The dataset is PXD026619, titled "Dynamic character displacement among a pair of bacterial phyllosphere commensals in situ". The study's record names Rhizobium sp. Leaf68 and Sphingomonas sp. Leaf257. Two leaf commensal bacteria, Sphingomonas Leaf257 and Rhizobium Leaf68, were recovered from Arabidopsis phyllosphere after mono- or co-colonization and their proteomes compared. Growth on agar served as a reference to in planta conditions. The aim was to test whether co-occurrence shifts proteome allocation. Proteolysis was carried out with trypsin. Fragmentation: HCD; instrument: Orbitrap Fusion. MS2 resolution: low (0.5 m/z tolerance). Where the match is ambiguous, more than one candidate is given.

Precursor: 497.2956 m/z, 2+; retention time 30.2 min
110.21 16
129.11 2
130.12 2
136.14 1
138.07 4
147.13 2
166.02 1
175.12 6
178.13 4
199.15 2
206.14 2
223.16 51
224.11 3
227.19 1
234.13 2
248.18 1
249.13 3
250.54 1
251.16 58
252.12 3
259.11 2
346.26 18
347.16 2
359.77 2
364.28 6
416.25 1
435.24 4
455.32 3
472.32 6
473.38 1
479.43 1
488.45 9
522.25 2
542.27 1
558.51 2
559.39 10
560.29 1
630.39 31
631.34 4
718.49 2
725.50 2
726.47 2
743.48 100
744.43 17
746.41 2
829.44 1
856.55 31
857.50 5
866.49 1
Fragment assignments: y1 (175.12), a2 (223.16), b2 (251.16), b3-H2O (346.26), b3 (364.28), b4 (435.24), y4-NH3 (455.32), y4 (472.32), y4 M+1 (473.38), precursor-H2O++ (488.45), y5 (559.39), y5 M+1 (560.29), y6 (630.39), y6 M+1 (631.34), b7 (718.49), y7 (743.48), y7 M+1 (744.43), y8 (856.55), y8 M+1 (857.50)
ID: HLLASPVTR
Match confidence: secure, 99%
PTMs: none
Share of listed intensity explained: 84%
Precursor neutral mass: 992.577 Da